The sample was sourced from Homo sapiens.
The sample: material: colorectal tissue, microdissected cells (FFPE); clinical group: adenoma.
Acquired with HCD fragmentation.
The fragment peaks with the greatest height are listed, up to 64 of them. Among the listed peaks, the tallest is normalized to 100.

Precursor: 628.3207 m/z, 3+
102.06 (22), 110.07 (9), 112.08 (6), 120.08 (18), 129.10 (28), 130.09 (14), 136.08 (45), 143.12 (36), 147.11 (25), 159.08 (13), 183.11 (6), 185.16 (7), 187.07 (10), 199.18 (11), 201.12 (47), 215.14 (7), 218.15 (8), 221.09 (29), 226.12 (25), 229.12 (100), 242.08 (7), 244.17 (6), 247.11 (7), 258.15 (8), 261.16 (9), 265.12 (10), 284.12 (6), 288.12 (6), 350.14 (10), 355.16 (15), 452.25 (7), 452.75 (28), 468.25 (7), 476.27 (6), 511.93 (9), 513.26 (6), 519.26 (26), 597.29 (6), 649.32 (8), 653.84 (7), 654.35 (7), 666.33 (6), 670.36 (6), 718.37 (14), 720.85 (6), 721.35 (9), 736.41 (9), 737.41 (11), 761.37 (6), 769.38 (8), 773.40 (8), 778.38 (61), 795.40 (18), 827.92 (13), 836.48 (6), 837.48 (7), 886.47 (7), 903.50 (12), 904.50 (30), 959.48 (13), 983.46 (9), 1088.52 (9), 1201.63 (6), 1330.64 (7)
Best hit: VEVPQELETSTGHSLEK
Probability: 99%
Other candidates: none close
Mods: none | Chemical formula: C80H131N21O31 | Precursor mass error: +4.4 ppm | Cleavages seen: 8 of 16 | Residues whose order the peaks leave open: V1-E2, P4-Q5, E6-L7, T9-T11, G12-H13, S14-E16
Peak identities: 102.06 [Imm-E]; 110.07 [Imm-H]; 129.10 [y1-H2O]; 130.09 [y1-NH3]; 147.11 [y1]; 201.12 [a2]; 229.12 [b2]; 258.15 [y2-H2O]; 355.16 [int(PQE)]; 468.25 [int(PQEL)]; 476.27 [y4]; 519.26 [y14^3]; 597.29 [int(PQELE)]; 670.36 [y6]; 720.85 [y13-H2O^2]; 721.35 [y13-NH3^2]; 769.38 [y14-H2O^2]; 778.38 [y14^2]; 795.40 [b15-H2O^2]; 827.92 [y15^2]; 959.48 [y9]; 1088.52 [y10]; 1330.64 [y12]